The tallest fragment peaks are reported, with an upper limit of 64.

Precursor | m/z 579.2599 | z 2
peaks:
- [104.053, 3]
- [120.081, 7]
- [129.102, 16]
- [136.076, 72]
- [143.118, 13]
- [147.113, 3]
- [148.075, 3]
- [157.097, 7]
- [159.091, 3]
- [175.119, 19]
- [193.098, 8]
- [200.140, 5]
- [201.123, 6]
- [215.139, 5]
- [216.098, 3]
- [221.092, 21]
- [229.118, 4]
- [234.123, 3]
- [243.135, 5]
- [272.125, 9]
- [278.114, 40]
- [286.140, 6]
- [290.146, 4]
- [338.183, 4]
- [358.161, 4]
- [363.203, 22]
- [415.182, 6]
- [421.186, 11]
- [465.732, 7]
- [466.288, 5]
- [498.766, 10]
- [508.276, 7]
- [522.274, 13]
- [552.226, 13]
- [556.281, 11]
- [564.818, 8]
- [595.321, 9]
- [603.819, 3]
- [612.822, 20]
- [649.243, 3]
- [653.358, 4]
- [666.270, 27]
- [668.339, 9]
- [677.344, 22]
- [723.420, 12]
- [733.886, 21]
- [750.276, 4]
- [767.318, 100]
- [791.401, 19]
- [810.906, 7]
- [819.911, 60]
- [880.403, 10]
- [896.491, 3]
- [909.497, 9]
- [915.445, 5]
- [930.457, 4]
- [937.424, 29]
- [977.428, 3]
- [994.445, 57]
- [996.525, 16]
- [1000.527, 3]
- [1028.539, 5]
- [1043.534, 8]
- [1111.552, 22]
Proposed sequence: YGGITNMMDR (0.99)
Monoisotopic mass: 1156.5005 Da; Error: +4.1 ppm; Bonds covered: 9 of 9; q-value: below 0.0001; Protein match: Ketol-acid reductoisomerase (NADP(+)) (ilvC, F0RAY9); Residues: 267-276; Measured neutral mass: 1156.505 Da; Order not shown by the fragments: none
What each peak is: 767.318 = y6 | 136.076 = imm. Y | 994.445 = y9 | 278.114 = b3 | 937.424 = y8 | 666.270 = y5 | 221.092 = b2 | 175.119 = y1 | 552.226 = y4 | 421.186 = y3 | 880.403 = y7 | 193.098 = a2 | 215.139 = internal IT | 290.146 = y2 | 977.428 = y9-17 | 649.243 = y5-17 | 104.053 = imm. M | 216.098 = internal TN
Probable co-eluting peptide: VGDLELDSWKEKYR, charge 3, m/z 579.97; its peaks: 157.097 = b2 | 272.125 = b3 | 338.183 = y2 | 595.321 = y4 | 723.420 = y5 | 909.497 = y6 | 996.525 = y7 | 1111.552 = y8

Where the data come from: Species in the dataset: Cellulophaga lytica and Pseudosulfitobacter pseudonitzschiae. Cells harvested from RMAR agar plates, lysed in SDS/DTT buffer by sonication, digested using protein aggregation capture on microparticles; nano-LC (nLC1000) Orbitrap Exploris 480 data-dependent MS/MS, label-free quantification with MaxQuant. Conditions of this sample: material: cells from agar colonies; medium: RMAR agar (1.2% agar). The proteins underwent trypsin digestion. Fragmentation by HCD; spectra measured on Orbitrap Exploris 480.